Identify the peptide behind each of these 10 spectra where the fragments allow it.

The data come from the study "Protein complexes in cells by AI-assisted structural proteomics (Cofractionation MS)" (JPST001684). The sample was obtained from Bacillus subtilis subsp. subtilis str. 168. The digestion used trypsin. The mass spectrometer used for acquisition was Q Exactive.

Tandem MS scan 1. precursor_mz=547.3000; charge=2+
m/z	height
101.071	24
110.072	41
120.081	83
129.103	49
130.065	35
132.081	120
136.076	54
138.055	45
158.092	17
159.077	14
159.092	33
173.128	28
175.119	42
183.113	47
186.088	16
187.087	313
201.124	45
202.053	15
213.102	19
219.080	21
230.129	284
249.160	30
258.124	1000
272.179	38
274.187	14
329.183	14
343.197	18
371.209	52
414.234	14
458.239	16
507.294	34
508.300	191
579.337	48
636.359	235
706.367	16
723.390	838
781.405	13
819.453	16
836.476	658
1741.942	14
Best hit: AWISGAPHVR 0.99
PTMs: none | Chemical formula: C50H76N16O12 | Stretches of unproven order: A1-W2, P7-H8
Fragment assignments:
- 110.072: H immonium
- 158.092: y1-NH3
- 159.092: W immonium
- 173.128: IS-CO internal
- 175.119: y1
- 183.113: IS-H2O internal
- 201.124: IS internal
- 230.129: a2
- 258.124: b2
- 274.187: y2
- 329.183: ISGA internal
- 371.209: b3
- 458.239: b4
- 508.300: y4
- 579.337: y5
- 636.359: y6
- 706.367: y7-NH3
- 723.390: y7
- 819.453: y8-NH3
- 836.476: y8

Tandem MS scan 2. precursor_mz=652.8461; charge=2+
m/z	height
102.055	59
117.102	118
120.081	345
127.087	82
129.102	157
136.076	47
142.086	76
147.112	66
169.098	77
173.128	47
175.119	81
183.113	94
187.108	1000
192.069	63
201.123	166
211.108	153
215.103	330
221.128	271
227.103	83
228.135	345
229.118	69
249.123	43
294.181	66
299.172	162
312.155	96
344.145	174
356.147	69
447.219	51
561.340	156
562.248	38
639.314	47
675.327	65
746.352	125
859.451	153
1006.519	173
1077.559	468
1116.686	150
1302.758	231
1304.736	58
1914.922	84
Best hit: VQAFLALDE[Methyl]ER 0.45; alternatively VQAFLALDEE[Methyl]R 0.45
Fragment assignments (first sequence):
- 102.055: E immonium
- 120.081: F immonium
- 175.119: y1
- 211.108: b2-NH3
- 228.135: b2
- 299.172: b3
- 447.219: y3
- 562.248: y4
- 675.327: y5
- 859.451: y7
- 1006.519: y8
- 1077.559: y9

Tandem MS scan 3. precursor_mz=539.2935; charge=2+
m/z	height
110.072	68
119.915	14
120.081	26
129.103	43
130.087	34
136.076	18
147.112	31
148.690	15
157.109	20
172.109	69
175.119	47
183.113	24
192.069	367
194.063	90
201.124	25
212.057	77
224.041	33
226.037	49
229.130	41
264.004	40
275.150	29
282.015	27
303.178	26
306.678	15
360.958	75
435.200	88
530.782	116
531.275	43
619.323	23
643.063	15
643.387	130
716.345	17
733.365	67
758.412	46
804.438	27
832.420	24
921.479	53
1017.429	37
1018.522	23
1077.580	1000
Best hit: RYDLANVGR[Methyl] 0.80
Fragment assignments:
- 136.076: Y immonium
- 172.109: y1-NH3
- 229.130: y2-NH3
- 435.200: b3
- 530.782: precursor-NH3 2+
- 619.323: b5
- 643.387: y6
- 716.345: b6-NH3
- 733.365: b6
- 758.412: y7
- 804.438: a7
- 832.420: b7
- 921.479: y8
- 1077.580: precursor

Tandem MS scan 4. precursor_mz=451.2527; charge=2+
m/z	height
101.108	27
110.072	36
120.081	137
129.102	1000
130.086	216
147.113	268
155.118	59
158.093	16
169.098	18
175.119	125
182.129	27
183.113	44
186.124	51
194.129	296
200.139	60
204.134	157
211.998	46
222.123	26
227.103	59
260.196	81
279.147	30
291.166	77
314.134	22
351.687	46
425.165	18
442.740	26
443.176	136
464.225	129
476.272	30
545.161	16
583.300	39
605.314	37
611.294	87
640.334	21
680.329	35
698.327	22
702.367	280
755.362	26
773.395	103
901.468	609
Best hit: no reliable match

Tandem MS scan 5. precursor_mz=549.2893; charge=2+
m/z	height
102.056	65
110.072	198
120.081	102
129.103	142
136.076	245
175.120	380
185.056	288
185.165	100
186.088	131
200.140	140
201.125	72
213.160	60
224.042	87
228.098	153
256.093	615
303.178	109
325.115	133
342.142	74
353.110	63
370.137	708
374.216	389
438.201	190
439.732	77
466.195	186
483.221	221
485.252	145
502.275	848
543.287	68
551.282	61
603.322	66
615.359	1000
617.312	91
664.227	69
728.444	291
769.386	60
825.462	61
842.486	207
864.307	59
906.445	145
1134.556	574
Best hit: SN[Ammonia-loss]ANLLQAQR 0.75
Fragment assignments:
- 175.120: y1
- 185.056: b2
- 186.088: AN internal
- 228.098: a3
- 256.093: b3
- 303.178: y2
- 342.142: a4
- 353.110: b4-NH3
- 370.137: b4
- 374.216: y3
- 466.195: b5-NH3
- 483.221: b5
- 485.252: y4-NH3
- 502.275: y4
- 615.359: y5
- 728.444: y6
- 825.462: y7-NH3
- 842.486: y7

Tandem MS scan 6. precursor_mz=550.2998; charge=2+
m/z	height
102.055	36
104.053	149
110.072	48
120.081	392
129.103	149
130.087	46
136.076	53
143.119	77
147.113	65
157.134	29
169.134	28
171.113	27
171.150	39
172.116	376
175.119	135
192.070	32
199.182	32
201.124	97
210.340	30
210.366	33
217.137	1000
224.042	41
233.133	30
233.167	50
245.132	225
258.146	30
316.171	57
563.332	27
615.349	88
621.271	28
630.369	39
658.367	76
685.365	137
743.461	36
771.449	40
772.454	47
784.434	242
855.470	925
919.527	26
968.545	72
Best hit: MIAVNN[Ammonia-loss]VSLR 0.35; alternatively MIAVN[Ammonia-loss]NVSLR 0.35
Fragment assignments (first sequence):
- 104.053: M immonium
- 143.119: AV-CO internal
- 171.113: AV internal
- 175.119: y1
- 201.124: SL internal
- 217.137: a2
- 245.132: b2
- 316.171: b3
- 685.365: y6
- 784.434: y7
- 855.470: y8

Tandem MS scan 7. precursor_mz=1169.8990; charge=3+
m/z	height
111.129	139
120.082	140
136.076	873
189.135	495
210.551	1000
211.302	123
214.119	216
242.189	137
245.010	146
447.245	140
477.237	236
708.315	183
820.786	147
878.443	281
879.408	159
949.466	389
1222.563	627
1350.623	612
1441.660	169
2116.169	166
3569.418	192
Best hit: LAYEINDFRDGFYQIVNVQSDAAAVQE[Methyl]FDR 0.15; alternatively LAYEINDFRDGFYQIVNVQSDAAAVQEFDR[Methyl] 0.15; alternatively LAYEINDFRDGFYQIVNVQSDAAAVQEFD[Methyl]R 0.10
Fragment assignments (first sequence):
- 120.082: F immonium
- 136.076: Y immonium
- 214.119: VN internal
- 477.237: b4
- 878.443: y7
- 949.466: y8
- 1222.563: y11
- 1350.623: y12
- 1441.660: b12

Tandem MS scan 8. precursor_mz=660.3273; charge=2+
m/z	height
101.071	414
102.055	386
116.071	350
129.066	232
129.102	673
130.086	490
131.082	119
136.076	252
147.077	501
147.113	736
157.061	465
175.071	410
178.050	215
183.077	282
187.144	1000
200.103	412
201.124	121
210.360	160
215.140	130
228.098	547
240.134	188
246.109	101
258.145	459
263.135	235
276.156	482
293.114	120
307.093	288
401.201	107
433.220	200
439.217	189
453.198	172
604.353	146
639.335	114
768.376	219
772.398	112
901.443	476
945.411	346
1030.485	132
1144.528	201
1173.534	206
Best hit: RFEPELEE[Methyl]EK 0.85
PTMs: methylation on E8 | Chemical formula: C58H90N14O21 | Stretches of unproven order: R1-E3, P4-L6
Fragment assignments:
- 102.055: E immonium
- 129.102: y1-H2O
- 130.086: y1-NH3
- 147.113: y1
- 258.145: y2-H2O
- 276.156: y2
- 401.201: y3-H2O
- 433.220: b3
- 772.398: b6
- 901.443: b7
- 1173.534: b9

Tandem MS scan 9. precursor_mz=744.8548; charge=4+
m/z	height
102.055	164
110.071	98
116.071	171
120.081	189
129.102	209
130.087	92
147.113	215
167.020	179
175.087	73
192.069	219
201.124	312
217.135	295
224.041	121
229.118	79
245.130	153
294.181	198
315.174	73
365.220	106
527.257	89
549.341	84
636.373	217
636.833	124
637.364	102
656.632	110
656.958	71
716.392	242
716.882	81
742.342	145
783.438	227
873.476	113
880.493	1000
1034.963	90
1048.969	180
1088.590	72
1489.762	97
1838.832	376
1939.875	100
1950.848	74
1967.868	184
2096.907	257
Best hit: GTRPDTNEEIE[Methyl]RHSSDEEPFSALAFK 0.05; alternatively GTRPDTNE[Methyl]EIERHSSDEEPFSALAFK 0.05; alternatively GTRPDTNEE[Methyl]IERHSSDEEPFSALAFK 0.05; alternatively GTRPDTNEEIERHSSDE[Methyl]EPFSALAFK 0.05
Fragment assignments (first sequence):
- 102.055: E immonium
- 110.071: H immonium
- 120.081: F immonium
- 129.102: y1-H2O
- 130.087: y1-NH3
- 147.113: y1
- 217.135: PF-CO internal
- 245.130: PF internal
- 294.181: y2
- 315.174: b3
- 365.220: y3
- 527.257: b5
- 549.341: y5
- 636.373: y6
- 656.632: b17 3+
- 742.342: b7
- 783.438: y7
- 880.493: y8
- 1048.969: b18 2+
- 1838.832: b16
- 1939.875: a17
- 1950.848: b17-NH3
- 1967.868: b17
- 2096.907: b18

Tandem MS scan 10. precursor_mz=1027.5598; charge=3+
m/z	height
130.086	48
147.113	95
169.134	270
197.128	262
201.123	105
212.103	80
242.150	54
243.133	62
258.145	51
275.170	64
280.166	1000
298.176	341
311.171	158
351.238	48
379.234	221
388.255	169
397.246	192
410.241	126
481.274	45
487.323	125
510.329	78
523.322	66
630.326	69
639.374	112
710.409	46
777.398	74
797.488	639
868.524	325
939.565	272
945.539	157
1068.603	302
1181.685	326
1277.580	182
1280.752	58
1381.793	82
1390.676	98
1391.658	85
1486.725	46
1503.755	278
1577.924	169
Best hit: IGMTQVFAE[Methyl]NGDLIPVTVIEAAPNVVLQK 0.55; alternatively IGMTQVFAENGD[Methyl]LIPVTVIEAAPNVVLQK 0.30
Fragment assignments (first sequence):
- 130.086: y1-NH3
- 147.113: y1
- 169.134: PV-CO internal
- 197.128: PV internal
- 201.123: VT internal
- 212.103: PN internal
- 242.150: LQ internal
- 243.133: IE internal
- 258.145: y2-NH3
- 275.170: y2
- 280.166: PVT-H2O internal
- 298.176: PVT internal
- 311.171: PNV internal
- 388.255: y3
- 397.246: PVTV internal
- 410.241: PNVV internal
- 487.323: y4
- 510.329: PVTVI internal
- 523.322: PNVVL internal
- 630.326: b6
- 639.374: PVTVIE internal
- 777.398: b7
- 797.488: y7
- 868.524: y8
- 939.565: y9
- 1068.603: y10
- 1181.685: y11
- 1277.580: b12
- 1280.752: y12
- 1381.793: y13
- 1390.676: b13
- 1486.725: b14-NH3
- 1503.755: b14
- 1577.924: y15